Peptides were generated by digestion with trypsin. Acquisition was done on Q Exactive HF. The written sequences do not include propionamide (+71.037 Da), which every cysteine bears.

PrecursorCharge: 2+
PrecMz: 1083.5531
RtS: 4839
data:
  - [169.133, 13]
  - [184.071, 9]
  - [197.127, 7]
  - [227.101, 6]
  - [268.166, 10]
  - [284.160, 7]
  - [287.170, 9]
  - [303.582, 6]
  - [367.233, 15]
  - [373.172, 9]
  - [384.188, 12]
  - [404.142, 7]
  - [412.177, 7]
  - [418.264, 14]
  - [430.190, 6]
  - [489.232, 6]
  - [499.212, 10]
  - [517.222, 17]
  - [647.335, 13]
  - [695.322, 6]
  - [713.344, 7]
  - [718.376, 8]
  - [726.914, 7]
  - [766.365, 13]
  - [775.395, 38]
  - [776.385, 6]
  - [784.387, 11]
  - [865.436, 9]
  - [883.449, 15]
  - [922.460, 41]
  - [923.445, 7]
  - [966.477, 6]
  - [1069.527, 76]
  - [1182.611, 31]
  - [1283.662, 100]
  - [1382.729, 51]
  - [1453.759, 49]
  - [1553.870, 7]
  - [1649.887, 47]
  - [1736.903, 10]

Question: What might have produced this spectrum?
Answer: GSGLDSPVAVTIFFGANDSALK
Estimated confidence: 99%

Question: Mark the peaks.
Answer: 1283.662 (y12), 1069.527 (y10), 1382.729 (y13), 1453.759 (y14), 1649.887 (y16), 922.460 (y9), 775.395 (y8), 1182.611 (y11), 517.222 (b6), 883.449 (b10), 367.233 (int PVAV), 418.264 (y4), 766.365 (b9-18), 647.335 (y6), 169.133 (int PV-28), 784.387 (b9), 268.166 (int PVA), 499.212 (b6-18), 1736.903 (y17), 373.172 (int SGLD), 865.436 (b10-18), 184.071 (b3-18), 718.376 (y7), 713.344 (b8), 412.177 (b5-18), 284.160 (int SPV), 197.127 (int PV), 489.232 (a6), 430.190 (b5), 966.477 (b11-18)